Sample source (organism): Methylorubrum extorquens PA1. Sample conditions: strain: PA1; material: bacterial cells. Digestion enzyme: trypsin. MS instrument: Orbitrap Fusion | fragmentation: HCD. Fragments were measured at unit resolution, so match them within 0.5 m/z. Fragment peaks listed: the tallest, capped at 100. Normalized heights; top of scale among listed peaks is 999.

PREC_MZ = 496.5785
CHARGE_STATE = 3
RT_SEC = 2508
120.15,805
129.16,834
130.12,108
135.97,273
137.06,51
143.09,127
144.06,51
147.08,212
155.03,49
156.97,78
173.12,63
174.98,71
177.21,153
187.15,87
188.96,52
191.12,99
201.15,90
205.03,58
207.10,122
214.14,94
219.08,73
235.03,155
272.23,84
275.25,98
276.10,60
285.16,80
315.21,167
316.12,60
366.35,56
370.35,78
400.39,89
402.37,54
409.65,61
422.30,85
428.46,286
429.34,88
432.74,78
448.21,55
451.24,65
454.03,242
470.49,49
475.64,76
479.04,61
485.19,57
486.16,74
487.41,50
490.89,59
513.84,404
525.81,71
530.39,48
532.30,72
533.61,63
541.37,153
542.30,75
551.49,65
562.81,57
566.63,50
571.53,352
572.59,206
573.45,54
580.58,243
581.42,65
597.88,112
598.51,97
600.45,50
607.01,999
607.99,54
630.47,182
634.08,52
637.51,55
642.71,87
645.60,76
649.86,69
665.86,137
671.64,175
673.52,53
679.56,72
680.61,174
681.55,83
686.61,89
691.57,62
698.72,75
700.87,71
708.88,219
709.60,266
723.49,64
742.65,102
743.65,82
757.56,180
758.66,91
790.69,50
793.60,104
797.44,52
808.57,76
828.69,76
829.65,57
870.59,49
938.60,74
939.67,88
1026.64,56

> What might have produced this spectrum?
AGFADSMEKEFKK
Est. probability: 99%
Next best: -

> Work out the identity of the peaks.
120.15 (Imm-F); 129.16 (b2); 147.08 (y1); 275.25 (y2); 422.30 (y3); 470.49 (y7²⁺); 513.84 (y8²⁺); 551.49 (y4); 571.53 (y9²⁺); 607.01 (y10²⁺); 671.64 (b12²⁺ or y11-H2O²⁺); 679.56 (y5); 680.61 (y11²⁺); 708.88 (y12²⁺); 808.57 (y6); 939.67 (y7); 1026.64 (y8)

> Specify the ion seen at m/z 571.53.
The ion y9²⁺ accounts for m/z 571.53: the last 9 residues (DSMEKEFKK), charge 2+.

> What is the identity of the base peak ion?
At m/z 607.01: y10²⁺, corresponding to the last 10 residues (ADSMEKEFKK), charge 2+.

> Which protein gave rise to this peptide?
Aconitate hydratase (Mchl_2862, B7KPW5), residues 394 to 406.